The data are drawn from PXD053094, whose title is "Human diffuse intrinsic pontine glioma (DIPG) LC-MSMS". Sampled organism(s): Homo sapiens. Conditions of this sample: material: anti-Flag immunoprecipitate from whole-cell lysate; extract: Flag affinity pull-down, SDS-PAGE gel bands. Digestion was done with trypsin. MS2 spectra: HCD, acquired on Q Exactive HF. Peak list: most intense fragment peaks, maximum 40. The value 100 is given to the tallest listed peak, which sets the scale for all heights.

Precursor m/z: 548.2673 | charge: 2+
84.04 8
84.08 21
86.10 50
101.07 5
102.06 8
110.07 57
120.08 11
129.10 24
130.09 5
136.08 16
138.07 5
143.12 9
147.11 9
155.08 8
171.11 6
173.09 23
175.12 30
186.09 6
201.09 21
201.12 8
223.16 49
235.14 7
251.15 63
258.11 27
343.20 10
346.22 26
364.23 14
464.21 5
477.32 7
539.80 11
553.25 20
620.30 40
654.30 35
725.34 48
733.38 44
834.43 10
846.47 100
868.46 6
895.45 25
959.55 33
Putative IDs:
- AEGLATGFC[Propionamide]R (70%)
Marked peaks:
84.04 imm(E-H2O)
86.10 imm(L/I)
102.06 imm(E)
120.08 imm(F)
173.09 a2
175.12 y1
201.09 b2
258.11 b3
343.20 internal-GLAT
553.25 y4
654.30 y5
725.34 y6
895.45 y8